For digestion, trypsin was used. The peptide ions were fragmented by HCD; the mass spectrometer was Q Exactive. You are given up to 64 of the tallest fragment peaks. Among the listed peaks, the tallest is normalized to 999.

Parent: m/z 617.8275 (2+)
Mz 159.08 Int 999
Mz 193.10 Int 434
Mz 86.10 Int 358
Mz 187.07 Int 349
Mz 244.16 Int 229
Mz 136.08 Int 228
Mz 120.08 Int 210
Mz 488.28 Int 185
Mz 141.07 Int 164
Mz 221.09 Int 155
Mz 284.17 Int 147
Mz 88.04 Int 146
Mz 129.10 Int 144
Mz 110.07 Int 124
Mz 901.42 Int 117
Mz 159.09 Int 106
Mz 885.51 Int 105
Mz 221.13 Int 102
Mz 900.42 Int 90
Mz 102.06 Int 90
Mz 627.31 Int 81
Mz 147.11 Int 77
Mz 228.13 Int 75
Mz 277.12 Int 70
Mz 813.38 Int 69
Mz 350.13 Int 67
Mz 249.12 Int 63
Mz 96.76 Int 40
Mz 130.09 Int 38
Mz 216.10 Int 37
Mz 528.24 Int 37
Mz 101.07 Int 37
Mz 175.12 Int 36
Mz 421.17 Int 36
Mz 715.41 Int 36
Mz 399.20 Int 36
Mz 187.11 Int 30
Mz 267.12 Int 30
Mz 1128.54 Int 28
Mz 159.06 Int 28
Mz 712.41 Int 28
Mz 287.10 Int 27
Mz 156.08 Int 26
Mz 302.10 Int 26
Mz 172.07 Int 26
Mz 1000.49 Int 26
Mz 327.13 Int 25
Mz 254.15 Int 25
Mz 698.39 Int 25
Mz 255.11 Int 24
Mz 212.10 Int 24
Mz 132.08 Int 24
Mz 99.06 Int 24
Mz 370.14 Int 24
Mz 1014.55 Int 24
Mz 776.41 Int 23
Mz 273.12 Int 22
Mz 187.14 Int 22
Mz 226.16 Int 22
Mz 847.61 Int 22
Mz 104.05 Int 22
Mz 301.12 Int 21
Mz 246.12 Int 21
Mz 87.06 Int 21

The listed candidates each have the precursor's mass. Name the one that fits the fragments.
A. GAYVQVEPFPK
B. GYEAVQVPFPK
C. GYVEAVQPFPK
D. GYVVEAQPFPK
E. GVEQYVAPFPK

B; GYEAVQVPFPK.

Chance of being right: 0.99
Ions assigned: 147.11 (y1), 244.16 (y2), 488.28 (y4), 715.41 (y6), 885.51 (y8), 1014.55 (y9), 221.09 (b2), 350.13 (b3), 421.17 (b4), 129.10 (y1-H2O), 130.09 (y1-NH3), 226.16 (y2-H2O), 698.39 (y6-NH3), 193.10 (a2), 101.07 (imm(Q)), 102.06 (imm(E)), 120.08 (imm(F)), 136.08 (imm(Y))
Apparently also in the isolation window: DADGNTFEVSWVEDHK/3 at m/z 616.94, with 187.07 (b2), 284.17 (y2), 302.10 (b3), 399.20 (y3), 528.24 (y4), 627.31 (y5), 813.38 (y6), 900.42 (y7)